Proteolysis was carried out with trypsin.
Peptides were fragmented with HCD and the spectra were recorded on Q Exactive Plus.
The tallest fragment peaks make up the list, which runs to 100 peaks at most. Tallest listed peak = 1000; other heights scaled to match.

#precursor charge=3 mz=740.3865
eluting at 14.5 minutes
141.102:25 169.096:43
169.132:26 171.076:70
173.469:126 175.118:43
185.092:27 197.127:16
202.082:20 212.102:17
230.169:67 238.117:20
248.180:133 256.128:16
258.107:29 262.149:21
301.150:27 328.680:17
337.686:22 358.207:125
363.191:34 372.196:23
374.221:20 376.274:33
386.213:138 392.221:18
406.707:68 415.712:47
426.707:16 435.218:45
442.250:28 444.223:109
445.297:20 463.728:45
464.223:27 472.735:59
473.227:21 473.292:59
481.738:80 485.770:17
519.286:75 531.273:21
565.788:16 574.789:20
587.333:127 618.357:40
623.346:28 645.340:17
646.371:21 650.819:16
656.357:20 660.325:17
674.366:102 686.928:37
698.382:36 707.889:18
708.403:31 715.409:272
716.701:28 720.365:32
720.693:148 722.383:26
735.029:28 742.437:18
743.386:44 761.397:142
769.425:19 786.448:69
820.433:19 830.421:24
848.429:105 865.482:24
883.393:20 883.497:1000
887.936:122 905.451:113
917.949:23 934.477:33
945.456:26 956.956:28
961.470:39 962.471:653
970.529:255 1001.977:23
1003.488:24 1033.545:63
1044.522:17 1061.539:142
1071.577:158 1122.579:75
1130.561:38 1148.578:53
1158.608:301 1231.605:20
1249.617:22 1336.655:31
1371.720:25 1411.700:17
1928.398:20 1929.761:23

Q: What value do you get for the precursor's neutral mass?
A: The neutral mass is 2218.138 Da, from (m/z − 1.00728) × 3.

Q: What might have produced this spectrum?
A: (tmt)-GSVNSSSGGVSTSPAPVGSLSR (0.99)

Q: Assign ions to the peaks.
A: 883.497: y(9); 962.471: b(9); 1158.608: y(12); 715.409: y(7); 970.529: y(10); 1071.577: y(11); 1061.539: b(10); 761.397: b(6); 587.333: b(4); 358.207: y(7)²⁺; 905.451: b(8); 848.429: b(7); 674.366: b(5); 519.286: y(5); 786.448: y(8); 230.169: cleaved tag; 1033.545: a(10); 473.292: b(3); 1148.578: b(11); 743.386: b(6)-H2O; 175.118: y(1); 169.096: PA internal; 618.357: y(6); 1130.561: b(11)-H2O; 698.382: y(7)-NH3; 934.477: a(9); 1336.655: b(13); 442.250: y(9)²⁺; 301.150: SVN internal; 185.092: SP internal; 169.132: PV-CO internal; 1371.720: y(15); 141.102: PA-CO internal; 830.421: b(7)-H2O; 865.482: y(9)-H2O; 1249.617: b(12); 262.149: y(2); 646.371: a(5); 374.221: b(2); 656.357: b(5)-H2O; 238.117: SPA-H2O internal; 202.082: NS internal; 445.297: a(3); 1231.605: b(12)-H2O; 820.433: a(7); 769.425: y(8)-NH3; 1044.522: b(10)-NH3; 485.770: y(10)²⁺; 197.127: PV internal; 256.128: SPA internal

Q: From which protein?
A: RING-type E3 ubiquitin transferase (CTHT_0057820, G0SCN1, Chaetomium thermophilum), residues 174 to 195.

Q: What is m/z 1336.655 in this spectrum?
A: At m/z 1336.655 the ion is b(13), which denotes the first 13 residues (GSVNSSSGGVSTS), charge 1+.

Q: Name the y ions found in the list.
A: y1, y2, y5, y6, y7, y8, y9, y10, y11, y12 and y15.